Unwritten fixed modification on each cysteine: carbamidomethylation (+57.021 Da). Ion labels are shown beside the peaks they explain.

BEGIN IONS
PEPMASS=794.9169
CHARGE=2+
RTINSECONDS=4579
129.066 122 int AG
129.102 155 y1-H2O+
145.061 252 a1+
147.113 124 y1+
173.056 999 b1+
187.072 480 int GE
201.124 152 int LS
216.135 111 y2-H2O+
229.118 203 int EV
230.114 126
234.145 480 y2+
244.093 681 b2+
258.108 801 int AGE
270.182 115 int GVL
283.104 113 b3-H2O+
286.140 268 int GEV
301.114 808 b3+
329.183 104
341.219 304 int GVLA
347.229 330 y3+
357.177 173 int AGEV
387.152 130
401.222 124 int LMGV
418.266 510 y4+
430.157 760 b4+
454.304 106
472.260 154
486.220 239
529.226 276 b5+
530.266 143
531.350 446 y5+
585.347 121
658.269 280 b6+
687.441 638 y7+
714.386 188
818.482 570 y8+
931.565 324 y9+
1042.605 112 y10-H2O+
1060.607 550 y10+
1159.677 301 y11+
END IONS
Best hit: [+43.0058]-EAGEVELMGVLALSK (firm, 99%)
PTMs: carbamylation on the N-terminus
Elemental formula: C68H117N17O24S
Precursor error: +0.9 ppm
Bonds covered: 13 of 14
Source protein: Apolipoprotein B receptor (APOBR, Q0VD83)
Residues: 581-595
Measured neutral mass: 1587.819 Da

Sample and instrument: Sample from Homo sapiens. Sample details: clinical group: histologically normal; time: adult; material: monocytes; extract: basic reversed-phase peptide fractionation; method: basic reversed-phase fractionation, LTQ Orbitrap Elite; fraction: 25. Digestion of the proteins employed trypsin. The experiment used HCD for fragmentation.